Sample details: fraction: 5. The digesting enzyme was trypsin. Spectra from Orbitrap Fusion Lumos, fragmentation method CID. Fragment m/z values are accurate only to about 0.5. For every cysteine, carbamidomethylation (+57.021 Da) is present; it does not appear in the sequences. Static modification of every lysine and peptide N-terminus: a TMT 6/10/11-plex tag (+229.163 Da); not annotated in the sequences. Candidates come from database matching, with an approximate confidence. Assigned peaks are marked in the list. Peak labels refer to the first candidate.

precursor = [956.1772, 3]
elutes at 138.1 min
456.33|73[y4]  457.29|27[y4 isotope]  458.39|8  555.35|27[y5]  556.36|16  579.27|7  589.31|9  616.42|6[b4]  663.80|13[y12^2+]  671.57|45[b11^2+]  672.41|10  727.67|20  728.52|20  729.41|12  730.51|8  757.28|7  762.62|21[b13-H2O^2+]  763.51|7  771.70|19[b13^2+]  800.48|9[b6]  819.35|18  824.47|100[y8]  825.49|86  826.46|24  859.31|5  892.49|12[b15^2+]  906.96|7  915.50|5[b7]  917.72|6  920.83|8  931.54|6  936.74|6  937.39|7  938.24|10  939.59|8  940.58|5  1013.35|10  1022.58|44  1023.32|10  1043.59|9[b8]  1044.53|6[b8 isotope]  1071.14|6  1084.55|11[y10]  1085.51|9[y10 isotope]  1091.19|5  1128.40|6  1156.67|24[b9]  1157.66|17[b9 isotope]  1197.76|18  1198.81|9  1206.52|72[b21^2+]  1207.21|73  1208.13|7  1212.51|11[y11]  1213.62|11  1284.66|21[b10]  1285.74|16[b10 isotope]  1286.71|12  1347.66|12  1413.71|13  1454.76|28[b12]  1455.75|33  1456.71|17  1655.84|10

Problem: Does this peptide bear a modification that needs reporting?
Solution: No modification to report.

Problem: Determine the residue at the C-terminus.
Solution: Arginine (R).

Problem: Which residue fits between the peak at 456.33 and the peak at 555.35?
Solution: Gap: 99.02 | Match: valine (V) | Residue mass: 99.07

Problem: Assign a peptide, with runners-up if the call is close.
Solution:
- GSLEIADQLQGLSLQEMPGDVPLAR, near certain, 99%

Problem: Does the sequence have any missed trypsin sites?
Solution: None were missed.

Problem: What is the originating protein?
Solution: Separin (ESPL1, Q14674), residues 1648 to 1672.

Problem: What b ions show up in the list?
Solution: b4, b6, b7, b8, b9, b10, b11, b12, b13, b15 and b21.

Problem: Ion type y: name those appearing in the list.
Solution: y4, y5, y8, y10, y11 and y12.